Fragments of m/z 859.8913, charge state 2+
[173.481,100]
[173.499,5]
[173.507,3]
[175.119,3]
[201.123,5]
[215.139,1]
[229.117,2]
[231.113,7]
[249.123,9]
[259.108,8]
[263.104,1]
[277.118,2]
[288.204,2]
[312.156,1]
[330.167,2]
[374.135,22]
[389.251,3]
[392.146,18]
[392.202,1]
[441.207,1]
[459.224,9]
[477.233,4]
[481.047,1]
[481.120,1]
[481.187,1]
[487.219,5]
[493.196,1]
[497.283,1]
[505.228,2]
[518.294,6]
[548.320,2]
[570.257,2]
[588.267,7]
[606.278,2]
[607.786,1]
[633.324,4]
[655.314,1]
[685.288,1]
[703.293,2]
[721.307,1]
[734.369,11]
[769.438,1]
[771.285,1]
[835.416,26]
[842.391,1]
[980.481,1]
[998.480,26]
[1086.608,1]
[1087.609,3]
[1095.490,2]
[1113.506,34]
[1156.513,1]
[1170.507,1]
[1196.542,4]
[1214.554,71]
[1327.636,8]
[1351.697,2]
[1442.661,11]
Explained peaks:
175.119,y1
288.204,y2
389.251,y3
518.294,y4
633.324,y5
734.369,y6
835.416,y7
998.480,y8
1113.506,y9
1214.554,y10
607.786,y10 2+
1327.636,y11
1442.661,y12
277.118,b2
392.146,b3
505.228,b4
606.278,b5
721.307,b6
1095.490,y9-H2O
1196.542,y10-H2O
655.314,y11-H2O 2+
259.108,b2-H2O
374.135,b3-H2O
487.219,b4-H2O
588.267,b5-H2O
703.293,b6-H2O
249.123,a2
477.233,a4
201.123,internal DI-CO
215.139,internal IT
229.117,internal DI
263.104,internal FD
312.156,internal DIT-H2O
330.167,internal DIT
Candidate: EFDITDYTTDETLR
Estimated confidence: 99%
Could also be: -
Elemental formula: C74H111N17O30
Theoretical neutral mass: 1717.7683 Da
Backbone bonds with an ion: 12 of 13
Residues whose order the peaks leave open: E1-F2

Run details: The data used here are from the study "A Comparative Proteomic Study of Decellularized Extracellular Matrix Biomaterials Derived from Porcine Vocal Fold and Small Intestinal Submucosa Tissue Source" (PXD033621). The sample was sourced from Sus scrofa. Recorded for this sample: material: small intestinal submucosa; treatment: decellularized (commercial). Peptides were produced with trypsin as the protease. MS used: Orbitrap Fusion.